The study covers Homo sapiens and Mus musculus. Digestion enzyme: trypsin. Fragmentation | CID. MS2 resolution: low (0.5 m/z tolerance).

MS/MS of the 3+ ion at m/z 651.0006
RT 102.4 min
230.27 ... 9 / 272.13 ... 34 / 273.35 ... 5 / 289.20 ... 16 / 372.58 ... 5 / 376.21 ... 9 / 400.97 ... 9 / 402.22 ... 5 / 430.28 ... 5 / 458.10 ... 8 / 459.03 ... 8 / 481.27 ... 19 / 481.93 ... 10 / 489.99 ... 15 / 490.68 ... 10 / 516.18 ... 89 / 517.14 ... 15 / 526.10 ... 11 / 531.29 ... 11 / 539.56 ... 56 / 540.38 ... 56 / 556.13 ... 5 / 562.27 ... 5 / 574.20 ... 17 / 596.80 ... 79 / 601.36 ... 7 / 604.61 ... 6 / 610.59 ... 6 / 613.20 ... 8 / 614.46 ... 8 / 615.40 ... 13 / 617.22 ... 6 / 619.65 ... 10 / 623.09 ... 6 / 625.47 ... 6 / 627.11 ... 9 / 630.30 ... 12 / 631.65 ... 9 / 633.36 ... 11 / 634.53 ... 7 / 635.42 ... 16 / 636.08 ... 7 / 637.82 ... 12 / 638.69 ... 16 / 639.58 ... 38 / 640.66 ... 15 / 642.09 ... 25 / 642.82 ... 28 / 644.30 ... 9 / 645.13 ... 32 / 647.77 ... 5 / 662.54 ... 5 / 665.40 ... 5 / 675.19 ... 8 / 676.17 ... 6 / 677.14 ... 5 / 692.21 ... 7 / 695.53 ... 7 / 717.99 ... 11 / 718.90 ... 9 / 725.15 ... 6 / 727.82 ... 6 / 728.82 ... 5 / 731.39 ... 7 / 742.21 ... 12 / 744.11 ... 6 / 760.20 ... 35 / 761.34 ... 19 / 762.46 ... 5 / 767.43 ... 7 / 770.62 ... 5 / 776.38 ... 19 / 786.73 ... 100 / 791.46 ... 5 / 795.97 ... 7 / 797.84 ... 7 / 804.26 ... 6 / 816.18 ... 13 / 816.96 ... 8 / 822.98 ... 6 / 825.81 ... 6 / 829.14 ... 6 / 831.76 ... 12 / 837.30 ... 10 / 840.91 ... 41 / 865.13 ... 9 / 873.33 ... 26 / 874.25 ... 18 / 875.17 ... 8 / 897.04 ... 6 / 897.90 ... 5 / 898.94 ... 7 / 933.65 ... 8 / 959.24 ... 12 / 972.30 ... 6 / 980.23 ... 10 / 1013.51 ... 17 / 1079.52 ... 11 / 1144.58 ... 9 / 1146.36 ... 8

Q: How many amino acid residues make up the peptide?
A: Residues: 15.

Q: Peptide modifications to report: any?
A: Yes, the peptide is modified: a TMT 6/10/11-plex tag on the N-terminus.

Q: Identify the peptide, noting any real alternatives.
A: (tmt)-VTSPTTYVLDEDEPR 99%

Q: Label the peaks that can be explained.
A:
  272.13 y2
  430.28 b2
  481.27 b7-H2O 2+
  490.68 b7 2+
  516.18 y4
  517.14 y4 M+1
  539.56 b8 2+
  596.80 b9 2+
  717.99 y12 2+
  742.21 y6-H2O
  760.20 y6
  840.91 b13 2+
  873.33 y7
  874.25 y7 M+1
  972.30 y8

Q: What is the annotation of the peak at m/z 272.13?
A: The ion observed at m/z 272.13 is y2. It represents the last 2 residues (PR), charge 1+.

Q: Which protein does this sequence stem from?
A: Cytosolic carboxypeptidase 1 (AGTPBP1, Q9UPW5, Homo sapiens), residues 1166 to 1180; the same sequence is also encoded elsewhere (other genes: 1).